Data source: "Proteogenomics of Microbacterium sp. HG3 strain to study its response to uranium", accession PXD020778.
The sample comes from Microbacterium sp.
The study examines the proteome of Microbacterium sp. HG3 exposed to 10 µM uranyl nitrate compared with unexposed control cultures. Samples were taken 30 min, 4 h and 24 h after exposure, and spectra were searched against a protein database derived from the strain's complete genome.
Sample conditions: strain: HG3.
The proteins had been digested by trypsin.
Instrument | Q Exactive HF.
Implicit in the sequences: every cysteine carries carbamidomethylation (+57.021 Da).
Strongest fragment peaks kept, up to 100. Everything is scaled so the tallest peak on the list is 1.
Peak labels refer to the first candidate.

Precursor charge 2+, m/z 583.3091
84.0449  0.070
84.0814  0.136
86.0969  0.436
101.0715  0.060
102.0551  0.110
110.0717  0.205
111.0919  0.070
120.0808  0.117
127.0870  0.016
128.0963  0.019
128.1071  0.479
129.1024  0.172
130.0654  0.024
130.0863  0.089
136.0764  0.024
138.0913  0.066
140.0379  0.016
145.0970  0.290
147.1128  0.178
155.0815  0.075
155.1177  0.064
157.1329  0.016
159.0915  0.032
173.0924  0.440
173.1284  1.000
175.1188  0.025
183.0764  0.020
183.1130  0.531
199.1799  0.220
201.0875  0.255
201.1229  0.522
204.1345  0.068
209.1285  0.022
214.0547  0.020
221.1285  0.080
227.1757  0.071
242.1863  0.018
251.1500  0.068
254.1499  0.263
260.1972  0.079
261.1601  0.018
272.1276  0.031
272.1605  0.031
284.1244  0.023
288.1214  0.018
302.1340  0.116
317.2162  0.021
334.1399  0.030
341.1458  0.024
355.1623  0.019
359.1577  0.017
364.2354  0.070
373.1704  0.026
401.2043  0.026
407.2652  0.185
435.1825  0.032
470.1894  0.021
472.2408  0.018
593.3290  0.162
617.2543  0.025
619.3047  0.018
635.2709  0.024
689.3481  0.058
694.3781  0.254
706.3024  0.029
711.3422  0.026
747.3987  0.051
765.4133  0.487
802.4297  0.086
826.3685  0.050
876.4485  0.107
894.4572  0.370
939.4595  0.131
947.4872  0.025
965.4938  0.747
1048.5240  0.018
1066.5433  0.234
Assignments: y1 (147.1128), y2 (260.1972), y3 (407.2652), y5 (593.3290), y6 (694.3781), y7 (765.4133), y8 (894.4572), y9 (965.4938), y10 (1066.5433), b2 (201.1229), b3 (272.1605), b4 (401.2043), b5 (472.2408), y1-H2O (129.1024), y1-NH3 (130.0863), y2-H2O (242.1863), y7-H2O (747.3987), y8-H2O (876.4485), y9-H2O (947.4872), y10-H2O (1048.5240), b2-H2O (183.1130), b3-H2O (254.1499), a2 (173.1284), internal-TA-CO (145.0970), internal-TA-H2O (155.0815), internal-TA (173.0924), internal-AE-H2O (183.0764), internal-AE (201.0875), internal-FL (261.1601), internal-TAE-H2O (284.1244), internal-TGE (288.1214), internal-TAE (302.1340), internal-GEF (334.1399), internal-EATG (359.1577), internal-TAEA (373.1704), immonium E-H2O (84.0449), immonium K-NH3 (84.0814), immonium L/I (86.0969), immonium E (102.0551), immonium F (120.0808)
Peptide: VTAEATGEFLK
Estimated confidence: very high, 99%
PTMs: none
Formula: C52H84N12O18
Matched intensity: 77%
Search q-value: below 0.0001
Neutral mass: 1164.604 Da